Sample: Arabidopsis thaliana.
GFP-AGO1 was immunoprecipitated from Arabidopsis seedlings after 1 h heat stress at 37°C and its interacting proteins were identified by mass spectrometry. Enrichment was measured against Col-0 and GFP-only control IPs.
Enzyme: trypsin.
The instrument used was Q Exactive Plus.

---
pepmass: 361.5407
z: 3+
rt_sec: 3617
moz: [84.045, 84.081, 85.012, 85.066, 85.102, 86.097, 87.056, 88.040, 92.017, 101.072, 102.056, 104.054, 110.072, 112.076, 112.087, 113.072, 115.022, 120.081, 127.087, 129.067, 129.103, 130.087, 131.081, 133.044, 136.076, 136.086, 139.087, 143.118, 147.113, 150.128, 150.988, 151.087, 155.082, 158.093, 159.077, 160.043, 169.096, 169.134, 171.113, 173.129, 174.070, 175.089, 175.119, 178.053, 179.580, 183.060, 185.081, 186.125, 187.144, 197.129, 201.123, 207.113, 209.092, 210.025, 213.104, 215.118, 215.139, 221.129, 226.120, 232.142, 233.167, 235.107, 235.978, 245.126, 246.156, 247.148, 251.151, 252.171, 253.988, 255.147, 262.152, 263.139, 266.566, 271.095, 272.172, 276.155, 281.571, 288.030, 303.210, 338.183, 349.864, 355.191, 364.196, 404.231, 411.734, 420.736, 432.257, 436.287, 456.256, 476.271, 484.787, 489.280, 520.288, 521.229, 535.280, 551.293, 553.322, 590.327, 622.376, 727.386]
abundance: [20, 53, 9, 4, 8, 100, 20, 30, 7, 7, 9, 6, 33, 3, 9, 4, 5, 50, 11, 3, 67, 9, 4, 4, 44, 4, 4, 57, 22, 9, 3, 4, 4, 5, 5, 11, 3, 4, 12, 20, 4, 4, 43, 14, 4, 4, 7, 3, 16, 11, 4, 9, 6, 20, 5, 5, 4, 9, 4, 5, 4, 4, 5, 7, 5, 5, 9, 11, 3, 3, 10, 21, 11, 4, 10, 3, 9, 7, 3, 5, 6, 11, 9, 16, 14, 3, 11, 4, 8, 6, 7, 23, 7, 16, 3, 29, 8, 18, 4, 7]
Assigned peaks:
84.081  imm K-NH3
86.097  imm L/I
87.056  a1
110.072  imm H
112.087  imm R-NH3
113.072  b2-H2O²⁺
158.093  y1-NH3
175.119  y1
226.120  b2-NH3
245.126  y2-NH3
247.148  b4²⁺
262.152  y2
355.191  y7-H2O²⁺
364.196  y7²⁺
411.734  y8-H2O²⁺
420.736  y8²⁺
432.257  y4
484.787  y9²⁺
489.280  y5
590.327  y6
727.386  y7
Proposed sequence: NKLHTGGLSR
Posterior probability: 0.99
Chemical formula: C45H79N17O14
Theoretical neutral mass: 1081.5992 Da
Cleavages seen: 8 of 9
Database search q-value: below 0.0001